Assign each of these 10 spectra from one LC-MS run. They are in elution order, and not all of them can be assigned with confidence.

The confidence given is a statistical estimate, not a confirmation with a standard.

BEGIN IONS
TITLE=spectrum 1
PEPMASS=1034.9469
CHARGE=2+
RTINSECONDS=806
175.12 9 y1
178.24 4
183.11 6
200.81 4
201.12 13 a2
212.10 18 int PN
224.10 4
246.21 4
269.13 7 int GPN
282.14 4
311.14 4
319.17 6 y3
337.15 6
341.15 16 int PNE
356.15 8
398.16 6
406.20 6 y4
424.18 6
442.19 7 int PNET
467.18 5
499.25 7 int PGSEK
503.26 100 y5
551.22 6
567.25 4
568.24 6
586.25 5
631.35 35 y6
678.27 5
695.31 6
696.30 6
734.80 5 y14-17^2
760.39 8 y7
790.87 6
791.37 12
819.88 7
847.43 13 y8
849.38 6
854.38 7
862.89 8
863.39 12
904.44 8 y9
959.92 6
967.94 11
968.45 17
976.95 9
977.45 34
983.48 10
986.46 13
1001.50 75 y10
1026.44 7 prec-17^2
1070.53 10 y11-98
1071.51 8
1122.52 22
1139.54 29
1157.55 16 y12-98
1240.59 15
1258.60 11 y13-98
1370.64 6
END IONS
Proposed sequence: EVSGPNETSS(ph)PGSEKPSGSR
Probability correct: 0.90
Other contenders: EVSGPNETS(ph)SPGSEKPSGSR - 0.05
Localization is not certain.
PTMs: phosphorylation on S10; Theoretical neutral mass: 2067.8746 Da; Precursor mass error: +2.2 ppm; Bonds covered: 9 of 19; Protein match: SRC kinase signaling inhibitor 1 (Srcin1, Q9QWI6); Taxon: Mus musculus

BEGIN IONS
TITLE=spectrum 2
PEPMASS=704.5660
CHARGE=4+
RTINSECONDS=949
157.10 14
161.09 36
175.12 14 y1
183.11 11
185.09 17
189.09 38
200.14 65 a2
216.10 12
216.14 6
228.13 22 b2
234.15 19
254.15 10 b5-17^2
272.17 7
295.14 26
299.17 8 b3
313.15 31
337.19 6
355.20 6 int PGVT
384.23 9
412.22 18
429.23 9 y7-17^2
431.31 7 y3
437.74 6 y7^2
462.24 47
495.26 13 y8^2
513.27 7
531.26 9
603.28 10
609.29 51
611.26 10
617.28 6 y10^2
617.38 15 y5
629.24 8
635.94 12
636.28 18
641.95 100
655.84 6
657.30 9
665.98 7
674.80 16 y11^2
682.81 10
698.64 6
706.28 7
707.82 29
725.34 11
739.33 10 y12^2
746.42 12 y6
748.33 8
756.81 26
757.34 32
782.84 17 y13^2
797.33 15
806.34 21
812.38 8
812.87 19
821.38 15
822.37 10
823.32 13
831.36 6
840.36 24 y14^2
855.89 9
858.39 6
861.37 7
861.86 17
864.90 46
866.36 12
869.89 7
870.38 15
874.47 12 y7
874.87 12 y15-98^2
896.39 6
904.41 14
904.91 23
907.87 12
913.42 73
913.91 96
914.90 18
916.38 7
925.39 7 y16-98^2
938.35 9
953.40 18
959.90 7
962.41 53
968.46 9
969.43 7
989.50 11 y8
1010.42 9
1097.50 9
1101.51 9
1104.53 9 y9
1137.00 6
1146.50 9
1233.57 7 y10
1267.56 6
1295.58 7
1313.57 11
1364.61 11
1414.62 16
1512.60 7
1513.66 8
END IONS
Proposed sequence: NLAKPGVTSTS(ph)DSEDEDDQEGEKKR
Probability correct: 0.90
PTMs: phosphorylation on S11; Theoretical neutral mass: 2814.2193 Da; Precursor mass error: +5.5 ppm; Bonds covered: 14 of 24; Protein match: PC4 and SFRS1-interacting protein (Psip1, Q99JF8); Taxon: Mus musculus

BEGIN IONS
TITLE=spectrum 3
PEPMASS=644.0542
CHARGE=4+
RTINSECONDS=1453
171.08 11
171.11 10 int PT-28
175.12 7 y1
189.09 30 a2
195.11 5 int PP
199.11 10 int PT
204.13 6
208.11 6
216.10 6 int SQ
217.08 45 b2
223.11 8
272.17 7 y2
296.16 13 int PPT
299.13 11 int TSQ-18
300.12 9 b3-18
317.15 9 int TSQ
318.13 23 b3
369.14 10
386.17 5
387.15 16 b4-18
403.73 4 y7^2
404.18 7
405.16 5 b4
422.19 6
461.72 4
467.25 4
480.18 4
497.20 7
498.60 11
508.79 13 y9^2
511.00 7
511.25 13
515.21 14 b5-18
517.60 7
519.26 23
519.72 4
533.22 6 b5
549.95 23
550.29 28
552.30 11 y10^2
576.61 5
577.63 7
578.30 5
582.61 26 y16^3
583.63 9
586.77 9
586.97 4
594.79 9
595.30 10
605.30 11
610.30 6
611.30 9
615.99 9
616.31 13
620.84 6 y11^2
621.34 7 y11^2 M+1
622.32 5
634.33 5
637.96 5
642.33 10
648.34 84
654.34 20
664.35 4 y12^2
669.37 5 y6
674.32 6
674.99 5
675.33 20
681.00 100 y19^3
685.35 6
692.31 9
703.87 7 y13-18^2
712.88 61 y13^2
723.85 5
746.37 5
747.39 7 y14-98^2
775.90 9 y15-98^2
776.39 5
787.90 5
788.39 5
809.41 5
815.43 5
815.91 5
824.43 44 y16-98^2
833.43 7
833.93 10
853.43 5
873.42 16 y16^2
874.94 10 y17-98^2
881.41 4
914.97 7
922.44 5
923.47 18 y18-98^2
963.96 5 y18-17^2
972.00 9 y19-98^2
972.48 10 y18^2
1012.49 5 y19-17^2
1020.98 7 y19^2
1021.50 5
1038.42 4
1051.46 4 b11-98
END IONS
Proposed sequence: SETSQPPTPGS(ph)PSHSPLHSGPRPR
Probability correct: 0.98
PTMs: phosphorylation on S11; Theoretical neutral mass: 2572.1820 Da; Precursor mass error: +2.2 ppm; Bonds covered: 15 of 23; Protein match: Tau-tubulin kinase 1 (Ttbk1, Q6PCN3); Taxon: Mus musculus

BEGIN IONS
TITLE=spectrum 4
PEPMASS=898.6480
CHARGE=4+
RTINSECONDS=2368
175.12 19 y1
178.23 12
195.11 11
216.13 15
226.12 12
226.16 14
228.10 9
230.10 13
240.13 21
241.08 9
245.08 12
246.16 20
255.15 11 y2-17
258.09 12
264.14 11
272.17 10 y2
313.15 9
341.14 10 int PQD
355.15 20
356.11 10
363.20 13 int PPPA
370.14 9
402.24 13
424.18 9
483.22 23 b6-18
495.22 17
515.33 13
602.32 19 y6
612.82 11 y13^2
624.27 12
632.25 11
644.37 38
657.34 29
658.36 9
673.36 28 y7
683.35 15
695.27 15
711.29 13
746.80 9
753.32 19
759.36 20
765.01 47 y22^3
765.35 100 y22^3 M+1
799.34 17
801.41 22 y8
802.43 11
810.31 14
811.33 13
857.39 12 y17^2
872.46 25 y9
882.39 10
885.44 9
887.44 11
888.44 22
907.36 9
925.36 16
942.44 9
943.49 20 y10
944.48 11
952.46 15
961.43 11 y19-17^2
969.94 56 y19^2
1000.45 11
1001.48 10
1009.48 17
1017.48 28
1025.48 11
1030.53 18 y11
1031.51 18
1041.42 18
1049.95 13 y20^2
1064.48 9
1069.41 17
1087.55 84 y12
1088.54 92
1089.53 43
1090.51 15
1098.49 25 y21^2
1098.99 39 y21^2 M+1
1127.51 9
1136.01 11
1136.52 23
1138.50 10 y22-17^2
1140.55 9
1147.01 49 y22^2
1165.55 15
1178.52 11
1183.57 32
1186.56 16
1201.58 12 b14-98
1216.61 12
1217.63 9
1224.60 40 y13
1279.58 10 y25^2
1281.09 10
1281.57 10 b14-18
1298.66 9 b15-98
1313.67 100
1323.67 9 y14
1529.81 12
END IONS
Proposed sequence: GTPSGTPATS(ph)PPPAPPC(cam)PQDDC(cam)VHGSAAQASATAPR
Probability correct: 0.30
Other contenders: GTPSGT(ph)PATSPPPAPPC(cam)PQDDC(cam)VHGSAAQASATAPR - 0.25; GT(ph)PSGTPATSPPPAPPC(cam)PQDDC(cam)VHGSAAQASATAPR - 0.20; GTPS(ph)GTPATSPPPAPPC(cam)PQDDC(cam)VHGSAAQASATAPR - 0.10; other - 0.15
Localization is not certain.
Protein match: Hamartin (Tsc1, Q9EP53); Taxon: Mus musculus

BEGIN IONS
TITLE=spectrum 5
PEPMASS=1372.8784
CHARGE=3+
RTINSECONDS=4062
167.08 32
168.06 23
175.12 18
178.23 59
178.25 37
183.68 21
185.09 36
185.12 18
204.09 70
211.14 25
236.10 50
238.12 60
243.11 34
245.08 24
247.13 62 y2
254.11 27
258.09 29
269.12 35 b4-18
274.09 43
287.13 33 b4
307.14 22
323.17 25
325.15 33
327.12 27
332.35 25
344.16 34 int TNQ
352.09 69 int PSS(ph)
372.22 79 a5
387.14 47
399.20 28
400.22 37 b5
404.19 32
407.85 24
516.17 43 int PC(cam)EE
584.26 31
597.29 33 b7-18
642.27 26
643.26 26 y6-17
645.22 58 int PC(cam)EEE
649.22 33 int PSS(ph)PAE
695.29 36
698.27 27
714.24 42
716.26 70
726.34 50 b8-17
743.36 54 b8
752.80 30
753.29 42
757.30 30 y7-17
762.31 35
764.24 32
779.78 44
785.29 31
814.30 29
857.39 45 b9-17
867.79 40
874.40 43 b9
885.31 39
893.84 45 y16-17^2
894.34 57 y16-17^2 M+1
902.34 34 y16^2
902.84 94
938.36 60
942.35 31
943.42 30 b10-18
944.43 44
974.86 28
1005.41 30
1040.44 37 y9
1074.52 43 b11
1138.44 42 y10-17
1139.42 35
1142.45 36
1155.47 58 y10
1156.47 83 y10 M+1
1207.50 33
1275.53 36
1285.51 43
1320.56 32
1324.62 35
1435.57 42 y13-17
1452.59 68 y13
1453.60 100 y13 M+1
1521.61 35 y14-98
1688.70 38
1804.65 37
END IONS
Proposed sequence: AASGITNQMSIDELS(ph)PC(cam)EEEAPSS(ph)PAEDEHNQNGNLD
Probability correct: 0.85
Other contenders: other - 0.15
PTMs: phosphorylation on S15, carbamidomethylation on C17 and phosphorylation on S24; Theoretical neutral mass: 4115.5923 Da; Precursor mass error: +5.1 ppm; Bonds covered: 10 of 36; Protein match: Dual specificity calcium/calmodulin-dependent 3',5'-cyclic nucleotide phosphodiesterase 1B (Pde1b, Q01065); Taxon: Mus musculus

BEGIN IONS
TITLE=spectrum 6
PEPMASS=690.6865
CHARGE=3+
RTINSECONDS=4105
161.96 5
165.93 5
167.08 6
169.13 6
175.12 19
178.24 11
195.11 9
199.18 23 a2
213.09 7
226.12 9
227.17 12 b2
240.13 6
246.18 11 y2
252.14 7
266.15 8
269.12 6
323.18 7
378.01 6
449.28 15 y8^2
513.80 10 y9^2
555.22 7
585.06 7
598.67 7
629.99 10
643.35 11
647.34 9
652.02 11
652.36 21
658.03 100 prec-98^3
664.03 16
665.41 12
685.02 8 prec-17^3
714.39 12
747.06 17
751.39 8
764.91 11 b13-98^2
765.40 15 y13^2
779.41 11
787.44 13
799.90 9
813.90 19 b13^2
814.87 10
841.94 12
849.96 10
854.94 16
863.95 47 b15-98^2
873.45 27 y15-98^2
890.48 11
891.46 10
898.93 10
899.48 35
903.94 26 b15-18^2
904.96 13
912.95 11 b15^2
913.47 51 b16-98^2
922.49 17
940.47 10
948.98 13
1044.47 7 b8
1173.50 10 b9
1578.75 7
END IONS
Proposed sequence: LLS(ph)FRSMEETRPVPTVK
Probability correct: 0.70
Other contenders: LLSFRS(ph)MEETRPVPTVK - 0.20
Localization is not certain.
Protein match: Zinc finger ZZ-type and EF-hand domain-containing protein 1 (Zzef1, Q5SSH7); Taxon: Mus musculus

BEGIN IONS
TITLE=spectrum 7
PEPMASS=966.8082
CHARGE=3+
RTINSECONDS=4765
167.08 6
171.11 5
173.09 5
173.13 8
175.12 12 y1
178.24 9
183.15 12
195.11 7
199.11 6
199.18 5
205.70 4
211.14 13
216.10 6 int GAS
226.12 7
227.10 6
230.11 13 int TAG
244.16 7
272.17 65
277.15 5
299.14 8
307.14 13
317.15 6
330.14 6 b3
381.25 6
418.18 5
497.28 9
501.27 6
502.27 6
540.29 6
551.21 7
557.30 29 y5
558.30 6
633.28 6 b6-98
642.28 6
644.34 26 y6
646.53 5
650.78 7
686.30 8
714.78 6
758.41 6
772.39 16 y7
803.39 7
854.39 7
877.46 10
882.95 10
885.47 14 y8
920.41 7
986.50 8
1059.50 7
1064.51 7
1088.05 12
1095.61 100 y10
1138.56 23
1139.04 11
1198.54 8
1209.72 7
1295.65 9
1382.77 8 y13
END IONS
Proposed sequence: NSQPHS(ph)PTSSLTAGASSLPLLQSPPSTR
Probability correct: 0.70
Other contenders: NSQPHSPTSS(ph)LTAGASSLPLLQSPPSTR - 0.05; NSQPHSPTS(ph)SLTAGASSLPLLQSPPSTR - 0.05; other - 0.20
Localization is not certain.

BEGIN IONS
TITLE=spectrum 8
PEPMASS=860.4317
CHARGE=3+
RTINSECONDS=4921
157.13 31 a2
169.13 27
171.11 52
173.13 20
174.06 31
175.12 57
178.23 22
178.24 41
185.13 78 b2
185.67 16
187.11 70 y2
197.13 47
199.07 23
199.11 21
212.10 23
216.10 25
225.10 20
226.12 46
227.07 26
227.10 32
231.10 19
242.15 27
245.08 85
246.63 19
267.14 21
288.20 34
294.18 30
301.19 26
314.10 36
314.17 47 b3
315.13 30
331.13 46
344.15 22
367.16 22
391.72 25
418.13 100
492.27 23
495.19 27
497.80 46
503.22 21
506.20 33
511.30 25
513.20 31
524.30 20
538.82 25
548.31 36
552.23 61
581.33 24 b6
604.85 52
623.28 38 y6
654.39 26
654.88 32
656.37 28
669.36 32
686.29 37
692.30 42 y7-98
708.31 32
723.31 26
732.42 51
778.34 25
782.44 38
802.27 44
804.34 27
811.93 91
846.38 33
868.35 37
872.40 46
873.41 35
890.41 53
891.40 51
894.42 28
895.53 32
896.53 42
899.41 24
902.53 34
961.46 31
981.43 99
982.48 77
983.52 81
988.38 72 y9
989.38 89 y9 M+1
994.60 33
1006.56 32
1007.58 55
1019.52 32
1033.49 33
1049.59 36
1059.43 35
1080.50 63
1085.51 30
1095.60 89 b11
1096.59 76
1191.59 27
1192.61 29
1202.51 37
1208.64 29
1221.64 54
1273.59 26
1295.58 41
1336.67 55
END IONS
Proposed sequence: LAEPVASSQVLIVAAAAPTS(ph)PDHSPA
Probability correct: 0.85
Other contenders: other - 0.15
PTMs: phosphorylation on S20; Theoretical neutral mass: 2578.2680 Da; Precursor mass error: +2.0 ppm; Bonds covered: 7 of 25; Protein match: Voltage-dependent calcium channel beta subunit-associated regulatory protein (Cbarp, Q66L44); Taxon: Mus musculus

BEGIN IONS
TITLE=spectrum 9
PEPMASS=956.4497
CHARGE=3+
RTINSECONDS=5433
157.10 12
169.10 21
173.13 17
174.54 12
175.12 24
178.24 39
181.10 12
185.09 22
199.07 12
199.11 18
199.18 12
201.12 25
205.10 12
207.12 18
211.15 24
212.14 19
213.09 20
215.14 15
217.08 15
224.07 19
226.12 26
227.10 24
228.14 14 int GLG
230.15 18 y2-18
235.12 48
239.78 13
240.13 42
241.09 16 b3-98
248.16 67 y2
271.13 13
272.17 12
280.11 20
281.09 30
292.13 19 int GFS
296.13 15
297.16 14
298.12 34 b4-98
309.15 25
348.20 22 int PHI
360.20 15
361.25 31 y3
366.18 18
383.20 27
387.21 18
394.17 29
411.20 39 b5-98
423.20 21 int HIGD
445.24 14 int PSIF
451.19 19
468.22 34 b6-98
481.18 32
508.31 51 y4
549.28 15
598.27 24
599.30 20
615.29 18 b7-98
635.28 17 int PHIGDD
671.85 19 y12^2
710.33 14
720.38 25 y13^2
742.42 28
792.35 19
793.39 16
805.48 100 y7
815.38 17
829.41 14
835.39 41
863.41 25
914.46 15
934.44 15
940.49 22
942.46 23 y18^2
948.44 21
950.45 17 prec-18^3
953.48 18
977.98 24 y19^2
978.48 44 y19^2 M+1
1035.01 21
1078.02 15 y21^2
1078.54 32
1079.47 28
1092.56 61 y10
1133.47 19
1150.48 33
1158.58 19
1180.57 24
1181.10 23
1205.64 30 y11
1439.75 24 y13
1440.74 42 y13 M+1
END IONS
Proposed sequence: GNS(ph)GLGFSIAGGTDNPHIGDDPSIFITK
Probability correct: 0.95
PTMs: phosphorylation on S3; Theoretical neutral mass: 2866.3175 Da; Precursor mass error: +3.4 ppm; Bonds covered: 11 of 27

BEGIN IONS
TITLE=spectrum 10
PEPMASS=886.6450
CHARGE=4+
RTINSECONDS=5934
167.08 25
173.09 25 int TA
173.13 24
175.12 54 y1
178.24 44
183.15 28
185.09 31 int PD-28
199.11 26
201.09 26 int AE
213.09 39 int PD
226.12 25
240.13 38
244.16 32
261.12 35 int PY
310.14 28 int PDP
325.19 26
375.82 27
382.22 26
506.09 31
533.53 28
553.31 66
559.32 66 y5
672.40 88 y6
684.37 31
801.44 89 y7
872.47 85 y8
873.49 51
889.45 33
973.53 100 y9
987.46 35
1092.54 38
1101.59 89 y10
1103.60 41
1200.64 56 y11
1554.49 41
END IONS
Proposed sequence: S(ph)QGPRDTDDDEEEPDPYGFIVQTAEIAEIAR
Probability correct: 0.65
Other contenders: SQGPRDT(ph)DDDEEEPDPYGFIVQTAEIAEIAR - 0.20; SQGPRDTDDDEEEPDPY(ph)GFIVQTAEIAEIAR - 0.05
Localization is not certain.
Protein match: Centrosomal protein of 170 kDa protein B (Cep170b, Q80U49); Taxon: Mus musculus

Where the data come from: organism=Mus musculus. Cortex homogenized in ammonium bicarbonate with inhibitors, acetone precipitated, reduced/alkylated (iodoethanol), barocycler trypsin digestion, C18 desalting, PolyMAC phosphopeptide enrichment; nanoLC C18 160-min gradient, Orbitrap Fusion Lumos DDA HCD. Sample conditions: strain: C57; material: sensorimotor cortex homogenate; treatment: monomeric alpha-synuclein (control); time: 3 months post-injection; extract: phosphopeptide enrichment (PolyMAC). The digest was prepared with trypsin. The fragmentation method was HCD, and the measurements were made on Orbitrap Fusion Lumos.